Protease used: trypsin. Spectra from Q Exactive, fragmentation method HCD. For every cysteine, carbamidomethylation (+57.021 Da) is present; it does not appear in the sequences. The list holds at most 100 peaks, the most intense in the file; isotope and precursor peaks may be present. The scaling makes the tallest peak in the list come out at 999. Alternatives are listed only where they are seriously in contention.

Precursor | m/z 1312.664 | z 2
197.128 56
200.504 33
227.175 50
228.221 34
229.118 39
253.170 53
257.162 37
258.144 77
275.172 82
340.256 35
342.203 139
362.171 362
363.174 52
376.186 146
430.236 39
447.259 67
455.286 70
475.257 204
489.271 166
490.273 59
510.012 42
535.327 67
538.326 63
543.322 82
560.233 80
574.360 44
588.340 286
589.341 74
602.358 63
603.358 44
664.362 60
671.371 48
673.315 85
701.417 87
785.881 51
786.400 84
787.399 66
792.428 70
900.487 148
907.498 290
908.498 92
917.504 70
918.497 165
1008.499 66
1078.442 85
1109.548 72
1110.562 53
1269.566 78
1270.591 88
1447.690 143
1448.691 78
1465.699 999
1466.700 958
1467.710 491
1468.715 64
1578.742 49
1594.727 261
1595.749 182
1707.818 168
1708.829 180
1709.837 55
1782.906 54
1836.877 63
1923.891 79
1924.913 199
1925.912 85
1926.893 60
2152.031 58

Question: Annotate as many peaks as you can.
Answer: internal PV = 197.13 | internal IL = 227.18 | internal DI = 229.12 | y2-18 = 257.16 | y2-17 = 258.14 | y2 = 275.17 | internal DIL = 342.20 | b3 = 362.17 | b3+i = 363.17 | internal FDI = 376.19 | a4 = 447.26 | internal DILL = 455.29 | b4 = 475.26 | internal FDIL = 489.27 | internal FDIL+i = 490.27 | y4 = 535.33 | b5 = 588.34 | b5+i = 589.34 | y5 = 664.36 | b6 = 701.42 | y6 = 792.43 | b8 = 917.50 | y8 = 1008.50 | y9 = 1109.55 | y10 = 1269.57 | y12-18 = 1447.69 | y12-18+i = 1448.69 | y12 = 1465.70 | y12+i = 1466.70 | y12+2i = 1467.71 | y12+3i = 1468.72 | y13 = 1594.73 | y14 = 1707.82 | y14+i = 1708.83 | y14+2i = 1709.84 | y15 = 1836.88 | y16 = 1923.89

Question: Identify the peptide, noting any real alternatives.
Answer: VFDILLSELEPVCTSEQEFIQK
Confidence: very strong, 99%